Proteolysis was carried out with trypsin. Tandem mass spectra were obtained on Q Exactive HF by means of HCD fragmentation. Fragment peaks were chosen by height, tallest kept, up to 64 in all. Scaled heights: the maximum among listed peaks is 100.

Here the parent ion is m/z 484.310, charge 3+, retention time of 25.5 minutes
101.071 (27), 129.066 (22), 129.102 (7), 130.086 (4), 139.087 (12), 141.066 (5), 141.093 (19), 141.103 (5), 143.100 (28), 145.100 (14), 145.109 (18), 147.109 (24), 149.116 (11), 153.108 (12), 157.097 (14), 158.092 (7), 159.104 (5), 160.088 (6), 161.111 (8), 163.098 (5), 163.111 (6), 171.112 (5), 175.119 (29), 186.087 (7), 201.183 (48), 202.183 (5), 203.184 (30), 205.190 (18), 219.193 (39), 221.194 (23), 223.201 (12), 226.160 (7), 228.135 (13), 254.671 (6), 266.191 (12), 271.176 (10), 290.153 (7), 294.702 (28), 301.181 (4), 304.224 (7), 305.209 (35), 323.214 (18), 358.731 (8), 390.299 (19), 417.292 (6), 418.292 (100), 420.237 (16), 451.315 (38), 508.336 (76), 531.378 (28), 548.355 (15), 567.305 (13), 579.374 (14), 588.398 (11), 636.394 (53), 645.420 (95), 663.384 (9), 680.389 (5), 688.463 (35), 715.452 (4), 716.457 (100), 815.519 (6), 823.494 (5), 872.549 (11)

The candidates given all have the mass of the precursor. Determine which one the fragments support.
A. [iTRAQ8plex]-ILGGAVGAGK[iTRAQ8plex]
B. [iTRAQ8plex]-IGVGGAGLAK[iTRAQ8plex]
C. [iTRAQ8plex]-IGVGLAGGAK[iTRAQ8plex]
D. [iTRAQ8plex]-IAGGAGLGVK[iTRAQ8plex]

A, that is, [iTRAQ8plex]-ILGGAVGAGK[iTRAQ8plex]. Ion matches (b and y): 13 for A, 3 for B, 7 for C and 3 for D.

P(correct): 99%
Fragment ions:
- internal GA-28, 101.071
- internal GA, 129.066
- internal VG-28, 129.102
- internal VG, 157.097
- internal LG, 171.112
- internal GGA, 186.087
- y1(2+), 226.160
- internal LGG, 228.135
- y2(2+), 254.671
- intact tag, 305.209
- a1, 390.299
- b1, 418.292
- y1, 451.315
- y2, 508.336
- b2, 531.378
- y3, 579.374
- b3, 588.398
- y4, 636.394
- b4, 645.420
- a5, 688.463
- b5, 716.457
- b6, 815.519
- b7, 872.549